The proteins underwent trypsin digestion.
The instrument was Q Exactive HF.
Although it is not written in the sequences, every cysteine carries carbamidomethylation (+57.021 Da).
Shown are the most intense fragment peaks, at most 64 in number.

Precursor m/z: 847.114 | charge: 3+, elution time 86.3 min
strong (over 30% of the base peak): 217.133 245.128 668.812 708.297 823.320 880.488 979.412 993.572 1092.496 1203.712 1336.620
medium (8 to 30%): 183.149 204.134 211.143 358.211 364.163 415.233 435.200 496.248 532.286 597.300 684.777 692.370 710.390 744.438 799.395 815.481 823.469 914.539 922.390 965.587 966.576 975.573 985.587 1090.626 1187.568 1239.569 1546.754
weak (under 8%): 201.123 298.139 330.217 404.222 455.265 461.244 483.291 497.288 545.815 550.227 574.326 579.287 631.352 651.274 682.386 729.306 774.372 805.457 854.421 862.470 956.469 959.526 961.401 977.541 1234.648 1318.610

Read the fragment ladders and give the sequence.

The precursor, m/z 847.114 with charge state 3+, has neutral mass 2538.320 Da.

y ladder from the C-terminus, baseline water + proton = 19.018:
y2 204.134: +185.116 = a gap that may be G + K (this step gives no order)
y3 364.163: +160.029 = C(+57.02)
y4 435.200: +71.037 = A
y5 550.227: +115.027 = D
y6 651.274: +101.047 = T
y7 708.297: +57.023 = G
y8 823.320: +115.023 = D
y9 922.390: +99.070 = V
y10 979.412: +57.022 = G
y11 1092.496: +113.084 = L/I
y12 1239.569: +147.073 = F
y13 1336.620: +97.051 = P
y15 1546.754: +210.134 = a gap that may be L/I + P (this step gives no order)
Gap from the last y ion to MH+: 992.57 = an unassigned stretch

b ions, from the N-terminus, starting at a proton (1.007):
b? 496.248: +495.241 = an unassigned stretch
b? 597.300: +101.052 = T
b? 710.390: +113.090 = L/I
b? 823.469: +113.079 = L/I
b? 880.488: +57.019 = G
b? 993.572: +113.084 = L/I
b? 1090.626: +97.054 = P
b? 1203.712: +113.086 = L/I

These singly charged ions give only part of the sequence: {495.241}TLLGLPLPFLGVDGTDAC{185.116}. Any L could be I.

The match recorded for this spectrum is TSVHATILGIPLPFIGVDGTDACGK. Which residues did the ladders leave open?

495.241 = TSVHA (calculated 495.244)
185.116 = GK (calculated 185.116)
Whole peptide: calculated 2538.315 Da, measured 2538.320.

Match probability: 99%
Explained peaks:
mz,ion
183.149,internal IP-CO
204.134,y2
211.143,internal IP
217.133,internal PF-CO
245.128,internal PF
358.211,internal LPF
364.163,y3
415.233,internal PFIG
435.200,y4
455.265,internal PLPF
496.248,b5
497.288,b10++
545.815,b11++
550.227,y5
579.287,b6-H2O
597.300,b6
651.274,y6
668.812,y13++
682.386,a7
692.370,b7-H2O
708.297,y7
710.390,b7
805.457,b8-H2O
823.320,y8
823.469,b8
862.470,b9-H2O
880.488,b9
922.390,y9
961.401,y10-H2O
975.573,b10-H2O
979.412,y10
993.572,b10
1090.626,b11
1092.496,y11
1203.712,b12
1239.569,y12
1318.610,y13-H2O
1336.620,y13
1546.754,y15